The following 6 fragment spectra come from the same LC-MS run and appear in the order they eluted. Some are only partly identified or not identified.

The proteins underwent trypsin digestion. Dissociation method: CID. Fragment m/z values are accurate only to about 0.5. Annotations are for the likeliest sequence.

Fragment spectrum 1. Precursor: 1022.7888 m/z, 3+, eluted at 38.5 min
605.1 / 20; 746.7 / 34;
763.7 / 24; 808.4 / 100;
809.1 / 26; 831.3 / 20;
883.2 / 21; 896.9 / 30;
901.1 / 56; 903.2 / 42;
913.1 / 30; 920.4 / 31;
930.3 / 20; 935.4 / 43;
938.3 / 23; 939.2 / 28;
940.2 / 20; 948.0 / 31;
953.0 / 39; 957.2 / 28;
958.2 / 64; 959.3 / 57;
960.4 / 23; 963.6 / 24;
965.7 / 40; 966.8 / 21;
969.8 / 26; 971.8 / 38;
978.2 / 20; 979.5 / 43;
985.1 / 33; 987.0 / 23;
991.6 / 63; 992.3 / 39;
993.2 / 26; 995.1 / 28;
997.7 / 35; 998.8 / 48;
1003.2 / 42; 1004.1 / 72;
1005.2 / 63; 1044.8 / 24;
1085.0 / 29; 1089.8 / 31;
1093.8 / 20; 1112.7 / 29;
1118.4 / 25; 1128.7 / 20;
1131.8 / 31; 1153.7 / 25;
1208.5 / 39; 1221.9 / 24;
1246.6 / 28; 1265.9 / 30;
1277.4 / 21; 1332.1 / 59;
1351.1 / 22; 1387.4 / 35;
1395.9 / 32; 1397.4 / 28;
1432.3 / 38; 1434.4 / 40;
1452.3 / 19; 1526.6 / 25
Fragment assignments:
- 808.4: y16^2+
- 901.1: y18^2+
- 1089.8: b21^2+
- 1208.5: y24^2+
- 1246.6: y12 or b24^2+
- 1332.1: b26^2+
- 1395.9: b27^2+
Putative peptide: ETPWHGQGQ(+0.98)DQGQGPSQESAAEQGAVEKQ isolated at M+1 (15%); ETPWHGQGQDQGQGPSQ(+0.98)ESAAEQGAVEKQ isolated at M+1 (10%); something else (75%)

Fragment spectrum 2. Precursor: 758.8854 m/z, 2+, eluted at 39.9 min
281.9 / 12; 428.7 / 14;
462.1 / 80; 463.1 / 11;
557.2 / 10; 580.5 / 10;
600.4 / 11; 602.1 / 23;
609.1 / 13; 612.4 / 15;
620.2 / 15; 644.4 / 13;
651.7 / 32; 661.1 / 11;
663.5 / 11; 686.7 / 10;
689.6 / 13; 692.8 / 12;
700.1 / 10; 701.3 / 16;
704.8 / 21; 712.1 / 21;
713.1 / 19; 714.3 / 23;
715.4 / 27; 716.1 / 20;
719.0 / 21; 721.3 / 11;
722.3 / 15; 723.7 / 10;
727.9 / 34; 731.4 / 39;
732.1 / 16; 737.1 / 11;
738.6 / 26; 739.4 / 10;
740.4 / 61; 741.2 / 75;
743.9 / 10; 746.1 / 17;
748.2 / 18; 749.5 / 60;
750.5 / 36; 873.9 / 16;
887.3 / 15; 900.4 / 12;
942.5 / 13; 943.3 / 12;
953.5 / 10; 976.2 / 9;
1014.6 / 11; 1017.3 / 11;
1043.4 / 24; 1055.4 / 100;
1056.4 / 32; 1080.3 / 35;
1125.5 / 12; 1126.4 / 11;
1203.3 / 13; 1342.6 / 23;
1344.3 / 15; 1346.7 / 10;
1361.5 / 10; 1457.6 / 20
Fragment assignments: none
Putative peptide: unassigned

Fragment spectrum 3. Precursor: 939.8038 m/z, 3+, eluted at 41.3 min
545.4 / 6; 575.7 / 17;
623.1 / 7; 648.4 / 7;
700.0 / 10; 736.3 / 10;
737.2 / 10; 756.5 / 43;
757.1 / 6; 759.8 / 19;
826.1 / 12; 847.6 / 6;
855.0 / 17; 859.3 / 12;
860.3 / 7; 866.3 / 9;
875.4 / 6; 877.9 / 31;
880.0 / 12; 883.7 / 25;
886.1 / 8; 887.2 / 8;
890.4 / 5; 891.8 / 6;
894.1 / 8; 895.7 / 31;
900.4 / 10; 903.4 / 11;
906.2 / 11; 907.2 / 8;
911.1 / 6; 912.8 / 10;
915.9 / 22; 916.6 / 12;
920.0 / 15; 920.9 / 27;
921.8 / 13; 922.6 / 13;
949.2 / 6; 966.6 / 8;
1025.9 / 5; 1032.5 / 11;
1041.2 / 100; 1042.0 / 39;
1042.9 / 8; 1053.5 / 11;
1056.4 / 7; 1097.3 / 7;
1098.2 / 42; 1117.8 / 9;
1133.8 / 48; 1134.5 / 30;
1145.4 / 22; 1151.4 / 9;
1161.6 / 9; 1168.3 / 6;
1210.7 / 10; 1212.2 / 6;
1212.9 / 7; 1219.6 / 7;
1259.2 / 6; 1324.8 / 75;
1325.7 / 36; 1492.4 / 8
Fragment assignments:
- 623.1: b6
- 736.3: b7
- 877.9: b20^2+
- 883.7: y29^3+
- 903.4: b9-NH3
- 915.9: y30^3+
- 920.9: y21^2+
- 949.2: y22^2+
- 1041.2: y24^2+
- 1053.5: b24^2+
- 1134.5: y12
- 1161.6: y26^2+
- 1212.2: y27^2+
- 1324.8: y29^2+
Putative peptide: APPQTQLPSGASSGTGSASATHGGAPLPGTR isolated at M+1 (30%); something else (70%)

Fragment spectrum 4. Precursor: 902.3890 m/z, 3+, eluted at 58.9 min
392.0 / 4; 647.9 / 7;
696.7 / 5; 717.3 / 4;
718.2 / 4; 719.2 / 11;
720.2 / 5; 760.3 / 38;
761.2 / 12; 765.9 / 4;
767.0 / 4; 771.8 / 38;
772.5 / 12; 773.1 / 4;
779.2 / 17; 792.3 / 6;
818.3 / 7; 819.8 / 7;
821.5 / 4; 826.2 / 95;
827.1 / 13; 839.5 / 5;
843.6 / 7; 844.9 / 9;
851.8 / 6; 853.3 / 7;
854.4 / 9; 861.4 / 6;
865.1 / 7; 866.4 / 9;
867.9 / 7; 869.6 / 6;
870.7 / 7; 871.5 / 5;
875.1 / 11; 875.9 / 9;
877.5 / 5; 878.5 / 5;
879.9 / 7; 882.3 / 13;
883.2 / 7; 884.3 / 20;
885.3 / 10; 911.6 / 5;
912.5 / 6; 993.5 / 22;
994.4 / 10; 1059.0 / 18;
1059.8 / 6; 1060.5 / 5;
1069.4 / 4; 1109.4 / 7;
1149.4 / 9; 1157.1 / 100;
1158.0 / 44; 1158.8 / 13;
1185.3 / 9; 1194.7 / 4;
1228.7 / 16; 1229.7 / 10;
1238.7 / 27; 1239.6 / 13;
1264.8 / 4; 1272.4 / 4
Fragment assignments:
- 719.2: b6
- 720.2: b6 13C
- 760.3: y12^2+
- 771.8: y19^3+
- 826.2: y20^3+
- 854.4: a7
- 882.3: b7
- 883.2: b7 13C
- 993.5: y16^2+
- 1059.0: y17^2+
- 1157.1: y19^2+
- 1185.3: b10
- 1238.7: y20^2+
Putative peptide: VEYPVMYSTDPEN(+0.98)GHM(+15.99)FNC(+57.02)IQR isolated at M+1 (50%); VEYPVMYSTDPENGHM(+15.99)FN(+0.98)C(+57.02)IQR isolated at M+1 (15%); something else (35%)

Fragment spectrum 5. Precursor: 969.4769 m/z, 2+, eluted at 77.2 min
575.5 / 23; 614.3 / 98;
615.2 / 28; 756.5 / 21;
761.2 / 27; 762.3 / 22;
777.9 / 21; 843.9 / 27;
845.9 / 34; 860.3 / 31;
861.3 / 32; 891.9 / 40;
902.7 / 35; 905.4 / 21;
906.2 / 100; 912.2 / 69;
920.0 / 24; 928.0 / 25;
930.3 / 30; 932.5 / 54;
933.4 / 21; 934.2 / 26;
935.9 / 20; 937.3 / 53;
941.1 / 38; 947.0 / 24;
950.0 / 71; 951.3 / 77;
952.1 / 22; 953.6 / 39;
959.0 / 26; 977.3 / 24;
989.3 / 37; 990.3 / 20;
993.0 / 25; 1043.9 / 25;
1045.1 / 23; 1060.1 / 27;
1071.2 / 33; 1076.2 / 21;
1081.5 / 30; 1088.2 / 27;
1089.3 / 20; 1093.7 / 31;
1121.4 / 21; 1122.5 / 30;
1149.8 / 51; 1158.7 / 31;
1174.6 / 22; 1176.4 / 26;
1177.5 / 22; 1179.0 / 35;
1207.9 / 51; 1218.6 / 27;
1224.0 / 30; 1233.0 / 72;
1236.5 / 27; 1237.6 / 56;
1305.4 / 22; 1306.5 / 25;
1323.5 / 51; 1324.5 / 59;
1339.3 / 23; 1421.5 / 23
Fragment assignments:
- 614.3: y5
- 761.2: y6
- 860.3: y7
- 930.3: b8-H2O
- 989.3: y8
- 990.3: y8 13C
- 1176.4: b10
- 1177.5: b10 13C
- 1218.6: y10-NH3
- 1323.5: b11
- 1421.5: y12
Putative peptide: TIDWVSFVEVM(+15.99)PQNQK isolated at M+1 (60%); something else (40%)

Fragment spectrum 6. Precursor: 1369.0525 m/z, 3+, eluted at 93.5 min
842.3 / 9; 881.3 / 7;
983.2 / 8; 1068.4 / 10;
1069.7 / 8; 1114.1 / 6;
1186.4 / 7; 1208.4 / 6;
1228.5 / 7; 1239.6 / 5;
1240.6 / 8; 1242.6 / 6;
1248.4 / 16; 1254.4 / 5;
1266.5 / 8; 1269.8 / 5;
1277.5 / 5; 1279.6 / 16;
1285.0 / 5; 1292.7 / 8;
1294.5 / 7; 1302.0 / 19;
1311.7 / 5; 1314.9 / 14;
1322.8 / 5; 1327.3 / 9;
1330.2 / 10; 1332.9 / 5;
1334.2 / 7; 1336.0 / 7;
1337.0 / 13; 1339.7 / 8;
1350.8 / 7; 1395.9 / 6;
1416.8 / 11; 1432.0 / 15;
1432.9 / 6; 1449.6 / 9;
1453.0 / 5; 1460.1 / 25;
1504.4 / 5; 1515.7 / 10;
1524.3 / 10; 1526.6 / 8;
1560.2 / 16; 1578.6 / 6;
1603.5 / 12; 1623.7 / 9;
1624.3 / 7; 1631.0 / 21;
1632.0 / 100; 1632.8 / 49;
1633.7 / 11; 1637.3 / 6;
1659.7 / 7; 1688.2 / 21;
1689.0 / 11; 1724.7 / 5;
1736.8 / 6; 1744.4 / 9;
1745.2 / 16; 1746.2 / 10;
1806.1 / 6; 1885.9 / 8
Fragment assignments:
- 842.3: b8
- 1068.4: y20^2+
- 1239.6: y23^2+
- 1240.6: y11
- 1242.6: b13
- 1248.4: y37^3+
- 1322.8: y12-NH3
- 1339.7: y12
- 1432.0: y27^2+
- 1453.0: y13
- 1460.1: y28^2+
- 1524.3: y29^2+
- 1560.2: y30^2+
- 1603.5: y31^2+
- 1632.0: y32^2+
- 1745.2: y34^2+
- 1885.9: b37-NH3^2+ or b37-H2O^2+
Putative peptide: SFQGPVLIGSAQGGVN(+0.98)IEDVAAENPEAIVKEPIDIVEGIK isolated at M+1 (55%); SFQGPVLIGSAQGGVNIEDVAAEN(+0.98)PEAIVKEPIDIVEGIK isolated at M+1 (25%); something else (20%)